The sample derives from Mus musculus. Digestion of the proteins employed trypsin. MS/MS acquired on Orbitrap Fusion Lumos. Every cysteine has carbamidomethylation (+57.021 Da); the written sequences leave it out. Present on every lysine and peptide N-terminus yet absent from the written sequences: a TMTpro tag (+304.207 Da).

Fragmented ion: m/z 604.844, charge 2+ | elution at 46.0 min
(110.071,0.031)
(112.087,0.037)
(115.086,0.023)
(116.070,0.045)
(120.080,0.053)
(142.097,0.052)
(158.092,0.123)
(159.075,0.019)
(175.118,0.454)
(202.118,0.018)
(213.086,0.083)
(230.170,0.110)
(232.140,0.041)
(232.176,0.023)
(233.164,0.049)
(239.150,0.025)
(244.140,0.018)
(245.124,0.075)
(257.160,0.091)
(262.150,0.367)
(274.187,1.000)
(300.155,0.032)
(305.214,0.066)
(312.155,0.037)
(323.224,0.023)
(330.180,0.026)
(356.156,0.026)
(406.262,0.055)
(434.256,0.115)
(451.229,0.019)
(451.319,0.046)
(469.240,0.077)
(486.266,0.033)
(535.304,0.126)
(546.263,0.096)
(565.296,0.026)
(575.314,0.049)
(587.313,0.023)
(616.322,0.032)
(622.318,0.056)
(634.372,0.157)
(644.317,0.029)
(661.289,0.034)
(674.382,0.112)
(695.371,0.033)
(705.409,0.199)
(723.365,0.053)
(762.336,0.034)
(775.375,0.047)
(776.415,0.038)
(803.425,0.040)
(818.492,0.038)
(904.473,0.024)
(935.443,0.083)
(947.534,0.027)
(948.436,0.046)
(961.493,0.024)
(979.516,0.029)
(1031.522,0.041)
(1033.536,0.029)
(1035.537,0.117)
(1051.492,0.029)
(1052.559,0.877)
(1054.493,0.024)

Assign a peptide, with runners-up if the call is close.
- TEVAIESR (near certain)

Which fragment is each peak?
175.118	y1
262.150	y2
705.409	b4
634.372	b3
535.304	b2
158.092	y1-NH3
674.382	y6
245.124	y2-NH3
305.214	intact tag
406.262	b1
575.314	y5
803.425	y7
818.492	b5
112.087	R-NH3 immonium
486.266	y4-H2O
300.155	internal EVA
947.534	b6
244.140	y2-H2O
Further peaks fit a co-eluting peptide: EMGTPDVR, charge 2, m/z 604.82; its peaks: y2 274.187, b2 565.296, y5 587.313, b3 622.318, b4 723.365, y7 775.375, b6 935.443